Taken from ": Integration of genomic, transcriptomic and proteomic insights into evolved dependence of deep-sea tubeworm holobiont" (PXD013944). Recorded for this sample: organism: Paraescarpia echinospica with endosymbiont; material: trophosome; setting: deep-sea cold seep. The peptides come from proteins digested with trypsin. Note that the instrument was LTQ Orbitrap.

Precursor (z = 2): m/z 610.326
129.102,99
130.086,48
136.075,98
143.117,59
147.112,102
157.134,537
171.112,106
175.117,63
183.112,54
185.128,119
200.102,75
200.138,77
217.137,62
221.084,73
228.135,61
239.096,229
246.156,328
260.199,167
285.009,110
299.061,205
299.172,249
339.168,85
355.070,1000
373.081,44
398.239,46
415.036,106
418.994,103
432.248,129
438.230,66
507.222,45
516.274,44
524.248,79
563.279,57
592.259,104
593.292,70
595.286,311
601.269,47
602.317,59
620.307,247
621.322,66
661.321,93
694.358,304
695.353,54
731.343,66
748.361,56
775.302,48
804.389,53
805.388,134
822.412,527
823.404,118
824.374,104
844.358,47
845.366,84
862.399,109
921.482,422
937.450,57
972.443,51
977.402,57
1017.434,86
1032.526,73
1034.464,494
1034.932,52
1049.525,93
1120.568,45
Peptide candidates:
- VAQVQVAYDAR: secure
PTMs: none; Chemical formula: C53H86N16O17; Calculated mass: 1218.6357 Da; Matched intensity: 36%; Cleavages seen: 9 of 10; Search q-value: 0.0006; Order not fixed by the main ion series: Y8-D9
Peak labels:
175.117: y1
246.156: y2
524.248: y4
595.286: y5
694.358: y6
822.412: y7
921.482: y8
1049.525: y9
1120.568: y10
171.112: b2
299.172: b3
398.239: b4
507.222: y4-NH3
339.168: y6-NH3^2
804.389: y7-H2O
805.388: y7-NH3
1032.526: y9-NH3
516.274: y9-H2O^2
143.117: a2
136.075: imm(Y)